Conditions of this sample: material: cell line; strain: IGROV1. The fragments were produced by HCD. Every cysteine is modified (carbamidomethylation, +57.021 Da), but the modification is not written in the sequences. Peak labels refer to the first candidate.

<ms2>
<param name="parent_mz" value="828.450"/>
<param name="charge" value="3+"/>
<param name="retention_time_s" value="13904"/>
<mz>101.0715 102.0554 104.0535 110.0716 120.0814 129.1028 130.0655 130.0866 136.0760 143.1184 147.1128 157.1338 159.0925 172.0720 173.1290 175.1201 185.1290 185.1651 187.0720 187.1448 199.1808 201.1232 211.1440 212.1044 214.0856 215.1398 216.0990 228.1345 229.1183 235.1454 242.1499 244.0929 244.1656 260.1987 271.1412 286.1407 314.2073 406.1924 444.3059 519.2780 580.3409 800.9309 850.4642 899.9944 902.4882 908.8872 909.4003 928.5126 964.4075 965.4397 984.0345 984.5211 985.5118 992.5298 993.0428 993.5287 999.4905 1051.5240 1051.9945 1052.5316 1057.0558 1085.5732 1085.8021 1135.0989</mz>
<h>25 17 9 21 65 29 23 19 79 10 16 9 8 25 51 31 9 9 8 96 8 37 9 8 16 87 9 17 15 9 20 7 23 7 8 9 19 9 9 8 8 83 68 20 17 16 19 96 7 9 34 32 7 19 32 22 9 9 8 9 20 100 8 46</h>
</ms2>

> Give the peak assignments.
175.1201: y1; 444.3059: y3; 580.3409: y10^2; 800.9309: y14^2; 850.4642: y15^2; 899.9944: y16^2; 928.5126: y17^2; 992.5298: y18^2; 1057.0558: y19^2; 1085.5732: y20^2; 1135.0989: y21^2; 215.1398: b2; 314.2073: b3; 984.0345: y18-NH3^2; 187.1448: a2; 173.1290: int(LS-CO); 187.0720: int(GE); 201.1232: int(LS); 216.0990: int(QD-CO); 229.1183: int(DI); 244.0929: int(QD); 286.1407: int(VGE); 101.0715: imm Q; 102.0554: imm E; 104.0535: imm M

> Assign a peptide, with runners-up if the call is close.
TLVGEQGVVPTQDVLSMLGDIRR, secure, 99%

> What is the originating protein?
Podocalyxin-like protein 2 (PODXL2, Q9NZ53), residues 449 to 471.